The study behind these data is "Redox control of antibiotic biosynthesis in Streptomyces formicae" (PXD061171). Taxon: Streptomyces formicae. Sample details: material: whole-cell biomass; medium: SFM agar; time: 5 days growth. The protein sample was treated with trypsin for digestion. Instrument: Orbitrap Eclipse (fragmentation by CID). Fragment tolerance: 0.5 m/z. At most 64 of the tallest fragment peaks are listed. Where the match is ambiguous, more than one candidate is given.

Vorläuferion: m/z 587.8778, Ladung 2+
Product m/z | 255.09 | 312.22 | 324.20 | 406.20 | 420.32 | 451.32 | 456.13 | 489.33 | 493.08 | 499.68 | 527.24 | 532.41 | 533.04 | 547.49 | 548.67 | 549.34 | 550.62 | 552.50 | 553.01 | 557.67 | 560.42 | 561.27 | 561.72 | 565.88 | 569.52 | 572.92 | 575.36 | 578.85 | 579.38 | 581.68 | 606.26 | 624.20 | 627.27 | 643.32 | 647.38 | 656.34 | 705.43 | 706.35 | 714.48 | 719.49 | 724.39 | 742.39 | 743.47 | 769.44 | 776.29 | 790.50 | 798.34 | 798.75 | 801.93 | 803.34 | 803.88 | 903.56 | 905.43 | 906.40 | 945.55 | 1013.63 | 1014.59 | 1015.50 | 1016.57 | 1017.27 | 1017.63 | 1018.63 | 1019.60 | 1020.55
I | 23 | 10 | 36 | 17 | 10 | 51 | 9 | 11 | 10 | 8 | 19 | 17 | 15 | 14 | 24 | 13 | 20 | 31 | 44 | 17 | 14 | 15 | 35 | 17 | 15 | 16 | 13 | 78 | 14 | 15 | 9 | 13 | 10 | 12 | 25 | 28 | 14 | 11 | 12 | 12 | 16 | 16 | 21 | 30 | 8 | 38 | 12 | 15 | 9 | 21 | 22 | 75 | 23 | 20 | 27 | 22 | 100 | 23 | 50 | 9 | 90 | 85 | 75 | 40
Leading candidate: (+304.21)-TLSLALPR (99%)
Mods: a TMTpro tag on the N-terminus
Precursor error: +0.4 ppm
Bond coverage: 6 of 7
Protein: Large ribosomal subunit protein uL5 (rplE, A0ABY3WDW5)
Location: 108-115
Neutral mass: 1173.741 Da
What each peak is:
255.09,y2-NH3
406.20,b1
456.13,y4
569.52,y5
578.85,p-H2O^2
606.26,b3
656.34,y6
719.49,b4
769.44,y7
790.50,b5
903.56,b6